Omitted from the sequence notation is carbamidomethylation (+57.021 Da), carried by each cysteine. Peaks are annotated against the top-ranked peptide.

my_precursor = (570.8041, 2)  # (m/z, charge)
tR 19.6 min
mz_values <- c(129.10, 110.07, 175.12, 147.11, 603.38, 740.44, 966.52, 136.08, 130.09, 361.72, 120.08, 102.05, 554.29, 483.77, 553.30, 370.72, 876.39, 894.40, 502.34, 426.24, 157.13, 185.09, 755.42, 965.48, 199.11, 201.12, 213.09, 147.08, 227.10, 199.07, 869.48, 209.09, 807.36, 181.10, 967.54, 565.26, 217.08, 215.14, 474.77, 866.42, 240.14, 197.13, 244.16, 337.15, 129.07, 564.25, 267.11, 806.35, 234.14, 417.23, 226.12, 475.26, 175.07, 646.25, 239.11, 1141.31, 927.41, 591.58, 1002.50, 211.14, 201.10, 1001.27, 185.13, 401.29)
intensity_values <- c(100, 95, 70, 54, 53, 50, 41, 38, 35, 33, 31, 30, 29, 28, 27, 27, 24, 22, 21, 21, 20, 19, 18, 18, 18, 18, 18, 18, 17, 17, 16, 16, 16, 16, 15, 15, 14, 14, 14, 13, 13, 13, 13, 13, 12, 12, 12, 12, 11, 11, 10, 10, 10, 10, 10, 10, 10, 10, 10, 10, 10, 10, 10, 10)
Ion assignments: [(175.12, "y1 +R"), (401.29, "y3 +IL"), (502.34, "y4 +T"), (603.38, "y5 +T"), (740.44, "y6 +H"), (370.72, "y6++"), (869.48, "y7 +E"), (483.77, "y8++ +P"), (175.07, "b2 +SS"), (361.72, "y6-H2O++"), (426.24, "y7-H2O++"), (474.77, "y8-H2O++"), (475.26, "y8-NH3++"), (147.08, "a2"), (102.05, "imm E"), (110.07, "imm H")]
Top hit: SSPEHTTILR
Est. probability: 99%
PTMs: none | Precursor error: +0.1 ppm | Order taken from the database: none

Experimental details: Sample details: run type: standard. Ion dissociation was performed by HCD. The sample consists of synthetic peptides.